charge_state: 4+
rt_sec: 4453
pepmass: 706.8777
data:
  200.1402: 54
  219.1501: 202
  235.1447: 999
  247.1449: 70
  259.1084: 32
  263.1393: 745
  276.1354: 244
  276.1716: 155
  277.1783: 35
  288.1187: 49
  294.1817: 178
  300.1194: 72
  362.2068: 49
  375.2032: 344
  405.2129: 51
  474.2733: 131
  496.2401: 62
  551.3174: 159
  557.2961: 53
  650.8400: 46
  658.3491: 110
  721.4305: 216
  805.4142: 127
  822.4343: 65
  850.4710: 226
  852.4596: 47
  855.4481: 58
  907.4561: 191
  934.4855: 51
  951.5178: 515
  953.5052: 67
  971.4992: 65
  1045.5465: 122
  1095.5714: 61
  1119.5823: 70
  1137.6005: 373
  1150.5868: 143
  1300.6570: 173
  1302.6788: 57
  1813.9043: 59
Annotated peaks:
y2 294.1817
y4 551.3174
y6 721.4305
y7 850.4710
y8 951.5178
y9 1137.6005
y10 1300.6570
y10^2+ 650.8400
y15 1813.9043
y15^2+ 907.4561
y16^2+ 971.4992
b2 263.1393
b3 362.2068
y2-18 276.1716
y3-18 405.2129
y8-17 934.4855
y9-18 1119.5823
a2 235.1447
internal VF-28 219.1501
internal VF 247.1449
internal FQ 276.1354
internal TEG 288.1187
internal PSD 300.1194
internal VFQ 375.2032
internal VFQV 474.2733
Likeliest peptide: VYVFQVFKPSDLTYWTEGLKEFK
Confidence: 0.99
Other candidates: none in contention
Formula: C138H198N28O36
Precursor error: +10.4 ppm
Share of listed intensity explained: 83%
Bond coverage: 11 of 22
Protein: PH domain-containing protein DDB_G0275795 (DDB_G0275795, Q1ZXL0)
Location: 193-215
Neutral mass: 2823.482 Da
Order not fixed by the main ion series: V1-Y2, F4-F7, P9-T13, G18-L19, K20-E21, F22-K23

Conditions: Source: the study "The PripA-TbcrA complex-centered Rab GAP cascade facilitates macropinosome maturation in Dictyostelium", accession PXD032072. Source species: Dictyostelium discoideum. Cleaved with trypsin. Spectra were acquired by HCD fragmentation; the instrument was Q Exactive.